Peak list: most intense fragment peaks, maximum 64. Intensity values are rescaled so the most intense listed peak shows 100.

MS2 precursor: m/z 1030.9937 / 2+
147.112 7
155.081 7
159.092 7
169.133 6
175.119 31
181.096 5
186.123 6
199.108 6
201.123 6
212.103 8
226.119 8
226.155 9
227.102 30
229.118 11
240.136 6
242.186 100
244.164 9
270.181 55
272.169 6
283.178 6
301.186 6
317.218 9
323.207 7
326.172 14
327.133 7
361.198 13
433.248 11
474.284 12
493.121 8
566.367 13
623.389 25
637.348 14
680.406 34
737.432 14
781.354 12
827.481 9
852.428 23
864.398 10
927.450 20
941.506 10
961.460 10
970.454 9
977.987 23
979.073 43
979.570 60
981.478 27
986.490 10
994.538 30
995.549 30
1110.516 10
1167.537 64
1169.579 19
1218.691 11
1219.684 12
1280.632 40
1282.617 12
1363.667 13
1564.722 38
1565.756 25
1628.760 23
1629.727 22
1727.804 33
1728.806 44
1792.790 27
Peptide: (+57.02)-VLYSNM(+15.99)LGEENTYLWR
Reliability: 70%
Annotation: 159.09 imm W | 175.12 y1 | 242.19 a2 | 270.18 b2 | 361.20 y2 | 433.25 b3 | 474.28 y3 | 637.35 y4 | 781.35 b6 | 852.43 y6 | 981.48 y7 | 1110.52 y8 | 1167.54 y9 | 1280.63 y10 | 1363.67 y11-CH4SO | 1628.76 y13 | 1727.80 y14-CH4SO | 1728.81 y14-CH4SO isotope

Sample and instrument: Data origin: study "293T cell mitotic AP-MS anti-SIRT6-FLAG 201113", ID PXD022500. The sample derives from Homo sapiens. Experimental condition: strain: HEK293T; material: cells; treatment: paclitaxel (mitotic arrest); time: mitosis; medium: DMEM with 10% fetal bovine serum; extract: anti-FLAG immunoprecipitation, in-gel digest. Cleavage enzyme: trypsin. Acquisition details: instrument Q Exactive HF, fragmentation HCD.